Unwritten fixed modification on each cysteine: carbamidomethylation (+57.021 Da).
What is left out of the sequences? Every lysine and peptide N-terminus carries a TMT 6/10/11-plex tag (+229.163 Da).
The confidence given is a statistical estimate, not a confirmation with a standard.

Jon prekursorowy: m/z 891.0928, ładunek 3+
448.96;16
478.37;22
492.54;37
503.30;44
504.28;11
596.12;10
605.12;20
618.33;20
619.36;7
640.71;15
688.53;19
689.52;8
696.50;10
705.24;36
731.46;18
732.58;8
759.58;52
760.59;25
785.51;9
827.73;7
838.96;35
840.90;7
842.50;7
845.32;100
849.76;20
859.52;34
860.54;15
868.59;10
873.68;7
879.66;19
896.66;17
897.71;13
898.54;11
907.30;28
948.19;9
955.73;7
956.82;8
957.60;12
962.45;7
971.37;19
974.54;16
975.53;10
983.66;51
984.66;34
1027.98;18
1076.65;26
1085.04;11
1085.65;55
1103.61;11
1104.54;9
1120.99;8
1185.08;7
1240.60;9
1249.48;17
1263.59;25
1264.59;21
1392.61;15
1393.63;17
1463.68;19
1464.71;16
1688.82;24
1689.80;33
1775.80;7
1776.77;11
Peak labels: {"y4": 503.30, "y5 +D": 618.33, "y6 +L": 731.46, "y7 +Q": 859.52, "y8 +D": 974.54, "y9 +E": 1103.61, "y10 +C": 1263.59, "y11 +E": 1392.61, "y12 +A": 1463.68, "y14 +PQ": 1688.82, "y14++": 845.32, "y15 +S": 1775.80, "y16++ +H": 956.82, "b2 +TF": 478.37, "b4 +PL": 688.53, "b5 +A": 759.58, "b6 +H": 896.66, "b6++": 448.96, "b7 +S": 983.66, "b7++": 492.54, "b9++ +PQ": 605.12, "b10++ +A": 640.71, "b11++ +E": 705.24, "b13++ +CE": 849.76, "b14++ +D": 907.30, "b15++ +Q": 971.37, "b16++ +L": 1027.98, "b17++ +D": 1085.04, "b18++ +A": 1120.99, "b20++ +QE": 1249.48, "y7-NH3": 842.50, "y16-H2O++": 948.19, "a6": 868.59, "a7": 955.73, "y4 M+1": 504.28, "y5 M+1": 619.36, "b4 M+1": 689.52, "b5 M+1": 760.59, "y7 M+1": 860.54, "y8 M+1": 975.53, "b7 M+1": 984.66, "y9 M+1": 1104.54, "y10 M+1": 1264.59, "y11 M+1": 1393.63, "y12 M+1": 1464.71}
Rank 1: TFPLAHSPQAECEDQLDAQER (secure)
Precursor mass error: +0.7 ppm | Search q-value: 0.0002 | From protein: KAT8 regulatory NSL complex subunit 1 (KANSL1, Q7Z3B3)

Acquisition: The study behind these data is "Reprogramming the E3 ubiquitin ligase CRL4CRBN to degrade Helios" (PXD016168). Species of origin: Homo sapiens. Conditions of this sample: run type: fraction series; strain: Jurkat; material: cells; health: T-cell acute lymphoblastic leukemia cell line; time: 4 hours; tmt channels: vehicle (DMSO) x3, ALV1 1 µM, ALV2 1 µM; fraction: 15. The digest was prepared with trypsin. Instrument: Orbitrap Fusion Lumos (fragmentation by CID). The fragment scans are low resolution (about ±0.5 m/z).